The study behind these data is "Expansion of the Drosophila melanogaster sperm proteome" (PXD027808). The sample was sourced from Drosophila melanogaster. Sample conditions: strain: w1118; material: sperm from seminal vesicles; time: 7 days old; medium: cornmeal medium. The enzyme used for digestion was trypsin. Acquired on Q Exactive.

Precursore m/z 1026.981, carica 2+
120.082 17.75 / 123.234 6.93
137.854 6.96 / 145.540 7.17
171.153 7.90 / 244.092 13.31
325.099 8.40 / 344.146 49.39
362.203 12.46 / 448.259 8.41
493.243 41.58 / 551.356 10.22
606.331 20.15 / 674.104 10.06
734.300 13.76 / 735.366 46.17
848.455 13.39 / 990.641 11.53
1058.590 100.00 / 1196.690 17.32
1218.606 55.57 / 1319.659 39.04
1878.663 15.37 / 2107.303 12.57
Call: IDDFNETC[+57.0215]PLLELMTNK [very strong]
Formula: C88H141N21O31S2
Calculated mass: 2051.9544 Da
Explained intensity: 67%
Backbone bonds with an ion: 8 of 16
Protein: Male fertility factor kl3 (kl-3, A8Y5B7)
Location: 1445-1461
Species: Drosophila melanogaster
Order not fixed by the main ion series: I1-D3, F4-E6, T7-C8, P9-L10, T15-K17
Peaks accounted for: 120.082 is immonium F, 244.092 is internal NE, 344.146 is b3, 362.203 is y3, 493.243 is y4, 606.331 is y5, 734.300 is b6, 735.366 is y6, 848.455 is y7, 1058.590 is y9, 1319.659 is y11